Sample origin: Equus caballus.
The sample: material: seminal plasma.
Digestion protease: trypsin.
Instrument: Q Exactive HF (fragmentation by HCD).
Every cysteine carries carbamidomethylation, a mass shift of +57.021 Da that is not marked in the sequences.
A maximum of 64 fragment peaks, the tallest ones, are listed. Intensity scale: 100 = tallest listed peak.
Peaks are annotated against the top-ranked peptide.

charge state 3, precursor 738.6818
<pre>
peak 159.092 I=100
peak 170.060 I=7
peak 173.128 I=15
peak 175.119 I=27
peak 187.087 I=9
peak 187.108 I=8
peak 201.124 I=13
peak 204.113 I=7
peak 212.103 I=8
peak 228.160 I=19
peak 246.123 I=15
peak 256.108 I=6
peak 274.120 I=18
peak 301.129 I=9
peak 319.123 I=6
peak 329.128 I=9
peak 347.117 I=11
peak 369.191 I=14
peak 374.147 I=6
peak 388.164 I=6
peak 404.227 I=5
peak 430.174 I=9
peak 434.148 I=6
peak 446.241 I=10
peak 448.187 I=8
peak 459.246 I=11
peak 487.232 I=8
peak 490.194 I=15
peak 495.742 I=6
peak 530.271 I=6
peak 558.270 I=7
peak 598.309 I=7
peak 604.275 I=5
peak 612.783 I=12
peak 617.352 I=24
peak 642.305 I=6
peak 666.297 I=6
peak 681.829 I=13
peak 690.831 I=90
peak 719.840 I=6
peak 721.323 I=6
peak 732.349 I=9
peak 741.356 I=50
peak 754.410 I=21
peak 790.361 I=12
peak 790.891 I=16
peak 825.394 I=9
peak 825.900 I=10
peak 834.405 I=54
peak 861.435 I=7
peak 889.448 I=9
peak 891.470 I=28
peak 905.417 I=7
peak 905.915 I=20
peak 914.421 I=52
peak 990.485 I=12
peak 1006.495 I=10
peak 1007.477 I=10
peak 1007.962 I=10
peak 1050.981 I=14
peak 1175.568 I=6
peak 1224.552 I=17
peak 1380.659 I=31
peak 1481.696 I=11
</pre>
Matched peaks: -
Proposed sequence: no peptide assigned
Precursor neutral mass: 2213.024 Da